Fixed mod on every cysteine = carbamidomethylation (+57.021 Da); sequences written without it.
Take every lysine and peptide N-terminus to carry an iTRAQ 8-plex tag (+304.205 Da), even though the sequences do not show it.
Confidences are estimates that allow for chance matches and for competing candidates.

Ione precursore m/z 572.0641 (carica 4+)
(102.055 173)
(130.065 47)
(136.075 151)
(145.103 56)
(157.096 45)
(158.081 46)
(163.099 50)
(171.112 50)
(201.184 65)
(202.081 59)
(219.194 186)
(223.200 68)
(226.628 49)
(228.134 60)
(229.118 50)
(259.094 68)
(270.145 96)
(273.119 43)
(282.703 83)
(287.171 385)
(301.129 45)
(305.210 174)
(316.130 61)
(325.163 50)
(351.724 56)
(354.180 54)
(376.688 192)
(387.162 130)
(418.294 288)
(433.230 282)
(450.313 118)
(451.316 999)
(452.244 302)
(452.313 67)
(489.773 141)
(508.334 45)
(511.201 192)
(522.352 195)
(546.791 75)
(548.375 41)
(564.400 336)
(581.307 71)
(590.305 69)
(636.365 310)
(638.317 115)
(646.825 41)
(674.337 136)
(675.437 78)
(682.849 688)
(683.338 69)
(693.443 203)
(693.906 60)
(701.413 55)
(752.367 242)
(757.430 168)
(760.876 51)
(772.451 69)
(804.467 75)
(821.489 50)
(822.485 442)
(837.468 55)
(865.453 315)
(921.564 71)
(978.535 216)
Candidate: M(ox)WNLINSNAVEELK (prob. 99%)
Modifications: oxidation on M1
Cleavages seen: 8 of 13
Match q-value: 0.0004
Source protein: dolichyl-diphosphooligosaccharide--protein glycotransferase (PHATRDRAFT_55198, B7GE39)
Position in protein: 821-834
Species: Phaeodactylum tricornutum
Measured neutral mass: 2284.227 Da
Residues whose order the peaks leave open: W2-N3, N6-V10
Identified fragments: 451.316 -> y1, 822.485 -> y4, 564.400 -> y2, 865.453 -> b4, 452.244 -> b1, 752.367 -> b3, 978.535 -> b5, 693.443 -> y3, 305.210 -> cleaved tag, 102.055 -> imm E, 387.162 -> internal-NSNA, 282.703 -> y2²⁺, 675.437 -> y3-H2O, 804.467 -> y4-H2O, 273.119 -> internal-SNA

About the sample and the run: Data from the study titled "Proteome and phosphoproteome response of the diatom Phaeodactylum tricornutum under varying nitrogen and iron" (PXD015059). The sample comes from Phaeodactylum tricornutum. Experimental condition: material: cells. Peptides were generated by digestion with trypsin. Instrument for these spectra: LTQ Orbitrap Velos.